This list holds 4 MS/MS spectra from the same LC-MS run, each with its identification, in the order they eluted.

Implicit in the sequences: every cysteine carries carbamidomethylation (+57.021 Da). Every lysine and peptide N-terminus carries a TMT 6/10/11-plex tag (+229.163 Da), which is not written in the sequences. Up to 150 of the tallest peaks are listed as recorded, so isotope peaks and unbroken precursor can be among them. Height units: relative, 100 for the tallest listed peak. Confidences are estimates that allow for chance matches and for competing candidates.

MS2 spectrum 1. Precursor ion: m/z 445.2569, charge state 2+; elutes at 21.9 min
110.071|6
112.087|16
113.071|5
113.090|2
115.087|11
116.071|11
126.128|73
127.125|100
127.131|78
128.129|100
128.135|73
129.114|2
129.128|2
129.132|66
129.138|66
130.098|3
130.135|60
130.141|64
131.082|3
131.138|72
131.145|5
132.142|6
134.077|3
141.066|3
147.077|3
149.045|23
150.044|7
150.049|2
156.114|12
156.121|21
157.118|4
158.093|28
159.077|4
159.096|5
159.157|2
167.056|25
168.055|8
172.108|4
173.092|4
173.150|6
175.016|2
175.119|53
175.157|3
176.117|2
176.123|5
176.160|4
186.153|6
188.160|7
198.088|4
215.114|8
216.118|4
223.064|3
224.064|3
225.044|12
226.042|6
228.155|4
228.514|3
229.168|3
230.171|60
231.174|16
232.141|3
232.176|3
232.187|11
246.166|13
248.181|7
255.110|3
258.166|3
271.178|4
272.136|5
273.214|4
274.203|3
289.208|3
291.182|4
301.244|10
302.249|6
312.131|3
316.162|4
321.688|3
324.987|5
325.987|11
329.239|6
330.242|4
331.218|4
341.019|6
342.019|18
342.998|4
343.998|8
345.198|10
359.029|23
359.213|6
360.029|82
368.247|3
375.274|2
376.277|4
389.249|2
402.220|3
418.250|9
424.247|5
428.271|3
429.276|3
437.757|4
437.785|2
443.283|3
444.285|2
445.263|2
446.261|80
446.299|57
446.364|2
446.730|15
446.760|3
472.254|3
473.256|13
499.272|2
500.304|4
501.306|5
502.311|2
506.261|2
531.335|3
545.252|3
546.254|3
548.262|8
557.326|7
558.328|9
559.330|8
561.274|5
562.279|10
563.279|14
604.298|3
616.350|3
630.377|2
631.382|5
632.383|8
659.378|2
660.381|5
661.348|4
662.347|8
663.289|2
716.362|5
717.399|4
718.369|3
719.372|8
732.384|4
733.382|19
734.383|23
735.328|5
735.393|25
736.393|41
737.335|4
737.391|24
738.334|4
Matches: {"VGGGGTGR": "90%"}
Calculated mass: 888.4980 Da; Bonds covered: 6 of 7; Stretches of unproven order: none
Identified fragments: 112.087 [imm(R-NH3)], 113.090 [imm(R-NH3) M+1], 126.128 [tag reporter], 127.125 [tag reporter], 127.131 [tag reporter], 128.129 [tag reporter], 128.135 [tag reporter], 129.114 [imm(R)], 129.128 [tag reporter], 129.132 [tag reporter], 129.138 [tag reporter], 130.135 [tag reporter], 130.141 [tag reporter], 131.138 [tag reporter], 131.145 [tag reporter], 132.142 [tag reporter M+1], 158.093 [y1-NH3], 159.096 [y1-NH3 M+1], 175.119 [y1], 176.123 [y1 M+1], 215.114 [y2-NH3], 230.171 [tag ion], 231.174 [tag ion M+1], 232.141 [y2], 232.176 [tag ion M+2], 272.136 [y7-H2O++], 301.244 [a1], 316.162 [y3-NH3], 329.239 [b1], 368.247 [b2-H2O], 443.283 [b3], 500.304 [b4], 557.326 [b5], 561.274 [y7]

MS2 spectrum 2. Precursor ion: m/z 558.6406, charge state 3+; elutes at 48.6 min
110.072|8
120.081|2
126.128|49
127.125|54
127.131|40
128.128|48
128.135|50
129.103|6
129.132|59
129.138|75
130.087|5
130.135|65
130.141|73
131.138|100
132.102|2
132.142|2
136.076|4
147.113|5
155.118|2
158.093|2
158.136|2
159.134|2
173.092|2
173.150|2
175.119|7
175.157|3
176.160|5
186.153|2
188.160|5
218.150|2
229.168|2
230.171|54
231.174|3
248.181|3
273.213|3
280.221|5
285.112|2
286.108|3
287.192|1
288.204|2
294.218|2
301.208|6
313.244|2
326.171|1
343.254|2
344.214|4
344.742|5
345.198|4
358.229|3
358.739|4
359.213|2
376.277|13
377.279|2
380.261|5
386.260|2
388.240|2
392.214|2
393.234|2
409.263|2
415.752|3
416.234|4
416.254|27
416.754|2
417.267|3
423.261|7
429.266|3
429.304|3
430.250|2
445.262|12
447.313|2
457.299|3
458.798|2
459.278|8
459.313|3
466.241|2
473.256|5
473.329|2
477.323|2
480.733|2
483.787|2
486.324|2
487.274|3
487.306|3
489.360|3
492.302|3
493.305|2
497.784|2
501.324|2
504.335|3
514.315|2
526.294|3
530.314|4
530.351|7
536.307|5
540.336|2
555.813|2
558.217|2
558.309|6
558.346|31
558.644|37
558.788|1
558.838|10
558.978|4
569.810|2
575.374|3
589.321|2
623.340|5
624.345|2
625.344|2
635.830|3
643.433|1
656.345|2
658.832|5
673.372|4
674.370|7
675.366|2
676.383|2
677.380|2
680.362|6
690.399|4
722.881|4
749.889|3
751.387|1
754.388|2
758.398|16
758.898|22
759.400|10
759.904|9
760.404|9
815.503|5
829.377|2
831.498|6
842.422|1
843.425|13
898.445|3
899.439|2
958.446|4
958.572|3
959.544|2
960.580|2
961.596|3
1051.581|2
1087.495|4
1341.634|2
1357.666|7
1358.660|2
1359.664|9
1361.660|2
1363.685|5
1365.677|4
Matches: {"KEDYGSCK": "99%"}
Calculated mass: 1672.9063 Da; Bonds covered: 7 of 7; Stretches of unproven order: none
Identified fragments: 126.128 [tag reporter], 127.125 [tag reporter], 127.131 [tag reporter], 128.128 [tag reporter], 128.135 [tag reporter], 129.132 [tag reporter], 129.138 [tag reporter], 130.135 [tag reporter], 130.141 [tag reporter], 131.138 [tag reporter], 132.142 [tag reporter M+1], 136.076 [imm(Y)], 230.171 [tag ion], 231.174 [tag ion M+1], 294.218 [b1++], 358.739 [b2++], 376.277 [y1], 377.279 [y1 M+1], 416.254 [b3++], 416.754 [b3++ M+1], 497.784 [b4++], 526.294 [b5++], 536.307 [y2], 558.644 [prec+++], 558.978 [prec+++ M+1], 569.810 [b6++], 623.340 [y3], 624.345 [y3 M+1], 680.362 [y4], 831.498 [b3], 843.425 [y5], 958.446 [y6], 1051.581 [b5], 1087.495 [y7]

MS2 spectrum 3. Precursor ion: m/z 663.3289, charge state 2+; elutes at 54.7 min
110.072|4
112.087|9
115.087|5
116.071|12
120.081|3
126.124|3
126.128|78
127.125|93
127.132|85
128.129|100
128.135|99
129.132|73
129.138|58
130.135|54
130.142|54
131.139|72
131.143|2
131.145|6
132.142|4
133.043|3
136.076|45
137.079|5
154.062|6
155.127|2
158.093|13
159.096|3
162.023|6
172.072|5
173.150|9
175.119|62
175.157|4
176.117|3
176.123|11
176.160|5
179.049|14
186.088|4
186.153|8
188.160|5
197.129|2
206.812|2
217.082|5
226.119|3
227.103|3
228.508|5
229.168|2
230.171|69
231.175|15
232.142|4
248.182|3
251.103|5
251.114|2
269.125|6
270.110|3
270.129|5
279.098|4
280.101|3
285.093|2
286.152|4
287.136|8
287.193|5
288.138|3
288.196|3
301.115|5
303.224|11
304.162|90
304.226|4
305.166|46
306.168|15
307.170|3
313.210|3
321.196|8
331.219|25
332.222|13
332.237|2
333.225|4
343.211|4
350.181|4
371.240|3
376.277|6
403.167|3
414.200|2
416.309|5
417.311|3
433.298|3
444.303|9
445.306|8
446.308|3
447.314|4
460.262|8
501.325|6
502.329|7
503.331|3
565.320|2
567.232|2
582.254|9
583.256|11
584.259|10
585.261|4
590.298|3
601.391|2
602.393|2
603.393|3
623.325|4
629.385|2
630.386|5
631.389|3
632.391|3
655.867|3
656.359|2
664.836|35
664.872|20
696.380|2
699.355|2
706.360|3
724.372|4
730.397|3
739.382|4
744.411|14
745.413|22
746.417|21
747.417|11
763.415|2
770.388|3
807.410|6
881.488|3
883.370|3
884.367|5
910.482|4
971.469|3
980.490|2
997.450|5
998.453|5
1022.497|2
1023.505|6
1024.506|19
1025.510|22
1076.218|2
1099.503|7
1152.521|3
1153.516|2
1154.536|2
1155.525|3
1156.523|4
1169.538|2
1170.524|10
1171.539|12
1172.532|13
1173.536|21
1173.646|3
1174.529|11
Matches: {"TLGQDYDER": "99%"}
Calculated mass: 1324.6462 Da; Bonds covered: 7 of 8; Stretches of unproven order: Y6-D7
Identified fragments: 112.087 [imm(R-NH3)], 126.124 [tag reporter], 126.128 [tag reporter], 127.125 [tag reporter], 127.132 [tag reporter], 128.129 [tag reporter], 128.135 [tag reporter], 129.132 [tag reporter], 129.138 [tag reporter], 130.135 [tag reporter], 130.142 [tag reporter], 131.139 [tag reporter], 131.143 [tag reporter], 131.145 [tag reporter], 132.142 [tag reporter M+1], 136.076 [imm(Y)], 137.079 [imm(Y) M+1], 158.093 [y1-NH3], 159.096 [y1-NH3 M+1], 175.119 [y1], 176.123 [y1 M+1], 230.171 [tag ion], 231.175 [tag ion M+1], 286.152 [y2-H2O], 287.136 [y2-NH3], 288.138 [y2-NH3 M+1], 301.115 [int. GQD], 303.224 [a1], 304.162 [y2], 304.226 [a1 M+1], 331.219 [b1], 332.222 [b1 M+1], 333.225 [b1 M+2], 414.200 [int. LGQD], 416.309 [a2], 444.303 [b2], 501.325 [b3], 582.254 [y4], 601.391 [a4], 629.385 [b4], 744.411 [b5], 1022.497 [b7]

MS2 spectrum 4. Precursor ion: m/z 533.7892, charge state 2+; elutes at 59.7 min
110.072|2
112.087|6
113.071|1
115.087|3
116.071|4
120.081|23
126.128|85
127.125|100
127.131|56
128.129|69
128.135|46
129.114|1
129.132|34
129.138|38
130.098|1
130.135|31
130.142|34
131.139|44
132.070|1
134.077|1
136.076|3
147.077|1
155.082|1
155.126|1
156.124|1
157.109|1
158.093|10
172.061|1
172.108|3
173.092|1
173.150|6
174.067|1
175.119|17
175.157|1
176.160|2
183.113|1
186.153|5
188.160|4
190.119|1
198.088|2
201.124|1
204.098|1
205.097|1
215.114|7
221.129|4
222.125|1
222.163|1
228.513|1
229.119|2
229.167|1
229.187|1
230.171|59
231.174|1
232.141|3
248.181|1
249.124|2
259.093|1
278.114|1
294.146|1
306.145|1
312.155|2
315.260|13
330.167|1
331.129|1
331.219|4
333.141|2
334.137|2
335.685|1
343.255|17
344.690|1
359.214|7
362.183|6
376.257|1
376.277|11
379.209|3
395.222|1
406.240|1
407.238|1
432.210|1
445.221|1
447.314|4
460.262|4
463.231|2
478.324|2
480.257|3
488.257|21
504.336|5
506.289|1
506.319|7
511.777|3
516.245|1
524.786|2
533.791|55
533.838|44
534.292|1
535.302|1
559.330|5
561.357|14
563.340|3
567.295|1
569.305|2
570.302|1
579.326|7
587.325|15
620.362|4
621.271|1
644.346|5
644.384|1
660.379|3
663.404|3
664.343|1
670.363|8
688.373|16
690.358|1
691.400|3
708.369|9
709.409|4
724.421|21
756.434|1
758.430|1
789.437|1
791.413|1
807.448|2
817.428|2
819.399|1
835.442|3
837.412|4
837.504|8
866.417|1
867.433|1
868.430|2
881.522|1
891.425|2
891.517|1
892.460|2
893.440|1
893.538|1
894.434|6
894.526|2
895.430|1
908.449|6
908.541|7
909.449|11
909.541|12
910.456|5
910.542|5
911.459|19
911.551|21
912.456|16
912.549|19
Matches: {"EEVTFGR": "99%"}
Calculated mass: 1065.5658 Da; Bonds covered: 6 of 6; Stretches of unproven order: none
Identified fragments: 112.087 [imm(R-NH3)], 120.081 [imm(F)], 126.128 [tag reporter], 127.125 [tag reporter], 127.131 [tag reporter], 128.129 [tag reporter], 128.135 [tag reporter], 129.114 [imm(R)], 129.132 [tag reporter], 129.138 [tag reporter], 130.135 [tag reporter], 130.142 [tag reporter], 131.139 [tag reporter], 157.109 [y1-H2O], 158.093 [y1-NH3], 175.119 [y1], 215.114 [y2-NH3], 230.171 [tag ion], 231.174 [tag ion M+1], 232.141 [y2], 306.145 [int. TFG], 312.155 [int. EVT-H2O], 330.167 [int. EVT], 331.219 [a1], 359.214 [b1], 362.183 [y3-NH3], 379.209 [y3], 460.262 [a2], 463.231 [y4-NH3], 480.257 [y4], 488.257 [b2], 524.786 [prec-H2O++], 533.791 [prec++], 534.292 [prec++ M+1], 559.330 [a3], 579.326 [y5], 587.325 [b3], 660.379 [a4], 670.363 [b4-H2O], 688.373 [b4], 690.358 [y6-H2O], 708.369 [y6], 807.448 [a5], 817.428 [b5-H2O], 835.442 [b5], 892.460 [b6]

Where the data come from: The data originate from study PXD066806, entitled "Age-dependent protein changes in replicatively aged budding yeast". Species sampled: Saccharomyces cerevisiae. Experimental condition: strain: BY4743 (diploid); material: isolated nuclei. enzyme=trypsin. Measured on Q Exactive.